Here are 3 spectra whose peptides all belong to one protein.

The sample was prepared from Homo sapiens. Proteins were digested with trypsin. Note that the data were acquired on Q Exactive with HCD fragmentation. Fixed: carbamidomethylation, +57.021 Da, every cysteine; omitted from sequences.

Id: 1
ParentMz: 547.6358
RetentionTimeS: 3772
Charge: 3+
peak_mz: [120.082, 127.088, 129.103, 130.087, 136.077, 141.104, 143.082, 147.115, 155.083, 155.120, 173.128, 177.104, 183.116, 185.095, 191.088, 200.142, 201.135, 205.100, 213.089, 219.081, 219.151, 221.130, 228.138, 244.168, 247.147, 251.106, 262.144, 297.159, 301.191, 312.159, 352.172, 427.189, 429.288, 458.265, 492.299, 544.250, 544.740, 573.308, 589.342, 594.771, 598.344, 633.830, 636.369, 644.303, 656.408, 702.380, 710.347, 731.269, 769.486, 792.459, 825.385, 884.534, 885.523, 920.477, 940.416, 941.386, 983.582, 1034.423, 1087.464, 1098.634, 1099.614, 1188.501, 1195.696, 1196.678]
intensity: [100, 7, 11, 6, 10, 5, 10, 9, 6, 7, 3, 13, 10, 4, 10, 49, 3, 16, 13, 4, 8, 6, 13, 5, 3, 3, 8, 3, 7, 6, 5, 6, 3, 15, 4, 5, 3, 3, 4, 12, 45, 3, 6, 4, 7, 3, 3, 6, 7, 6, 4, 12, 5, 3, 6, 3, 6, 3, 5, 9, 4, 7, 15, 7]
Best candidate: NISMPDVDLNLKGPK
Reliability: near certain
What each peak is: 147.115 y1 | 244.168 y2 | 301.191 y3 | 429.288 y4 | 656.408 y6 | 769.486 y7 | 884.534 y8 | 983.582 y9 | 492.299 y9(2+) | 1098.634 y10 | 1195.696 y11 | 598.344 y11(2+) | 228.138 b2 | 129.103 y1-H2O | 130.087 y1-NH3 | 589.342 y11-H2O(2+) | 297.159 b3-H2O | 200.142 a2 | 312.159 internal-PDV | 427.189 internal-PDVD

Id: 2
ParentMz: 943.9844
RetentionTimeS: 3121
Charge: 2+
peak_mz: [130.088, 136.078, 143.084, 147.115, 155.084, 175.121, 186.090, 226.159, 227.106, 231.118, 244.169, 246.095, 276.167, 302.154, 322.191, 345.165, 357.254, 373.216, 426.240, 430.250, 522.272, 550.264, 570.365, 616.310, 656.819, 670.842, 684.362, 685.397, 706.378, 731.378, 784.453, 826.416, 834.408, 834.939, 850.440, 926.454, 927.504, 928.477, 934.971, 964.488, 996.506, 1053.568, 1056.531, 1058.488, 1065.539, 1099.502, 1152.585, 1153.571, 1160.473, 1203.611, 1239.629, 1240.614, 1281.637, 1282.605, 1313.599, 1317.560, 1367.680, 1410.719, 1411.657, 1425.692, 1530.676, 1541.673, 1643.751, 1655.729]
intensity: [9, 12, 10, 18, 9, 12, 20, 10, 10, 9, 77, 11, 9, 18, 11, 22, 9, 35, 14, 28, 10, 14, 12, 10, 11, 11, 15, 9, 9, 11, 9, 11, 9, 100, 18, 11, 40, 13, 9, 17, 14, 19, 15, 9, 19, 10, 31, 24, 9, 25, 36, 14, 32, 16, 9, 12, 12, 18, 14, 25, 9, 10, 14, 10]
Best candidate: SMPGFKGEGPDVDVNLPK
Reliability: near certain
What each peak is: 147.115 y1 | 244.169 y2 | 357.254 y3 | 570.365 y5 | 685.397 y6 | 784.453 y7 | 1053.568 y10 | 1239.629 y12 | 684.362 y13(2+) | 834.939 y16(2+) | 1317.560 b13 | 1530.676 b15 | 1643.751 b16 | 130.088 y1-NH3 | 826.416 y16-NH3(2+) | 934.971 precursor-H2O(2+) | 302.154 internal-PGF | 430.250 internal-PGFK | 616.310 internal-PGFKGE

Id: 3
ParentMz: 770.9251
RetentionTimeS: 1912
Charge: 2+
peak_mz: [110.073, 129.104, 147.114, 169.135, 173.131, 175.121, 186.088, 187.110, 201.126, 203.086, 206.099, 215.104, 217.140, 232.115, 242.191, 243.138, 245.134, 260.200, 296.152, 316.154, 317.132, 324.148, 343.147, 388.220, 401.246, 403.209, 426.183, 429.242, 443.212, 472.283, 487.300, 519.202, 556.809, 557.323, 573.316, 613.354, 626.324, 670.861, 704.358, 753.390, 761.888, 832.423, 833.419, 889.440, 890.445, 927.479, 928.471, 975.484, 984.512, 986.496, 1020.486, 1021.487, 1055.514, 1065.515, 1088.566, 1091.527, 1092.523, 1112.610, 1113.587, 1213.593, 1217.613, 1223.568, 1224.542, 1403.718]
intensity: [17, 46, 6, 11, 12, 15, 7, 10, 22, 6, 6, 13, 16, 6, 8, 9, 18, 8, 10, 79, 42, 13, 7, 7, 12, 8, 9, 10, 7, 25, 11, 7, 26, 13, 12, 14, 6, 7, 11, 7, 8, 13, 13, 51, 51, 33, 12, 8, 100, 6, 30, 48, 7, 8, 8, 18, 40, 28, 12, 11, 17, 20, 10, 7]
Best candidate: SLDIKGPEVDVSGPK
Reliability: near certain
What each peak is: 147.114 y1 | 388.220 y4 | 487.300 y5 | 927.479 y9 | 984.512 y10 | 1112.610 y11 | 556.809 y11(2+) | 613.354 y12(2+) | 670.861 y13(2+) | 201.126 b2 | 316.154 b3 | 429.242 b4 | 557.323 b5 | 129.104 y1-H2O | 173.131 a2 | 401.246 a4

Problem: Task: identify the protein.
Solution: Neuroblast differentiation-associated protein AHNAK (AHNAK, Q09666).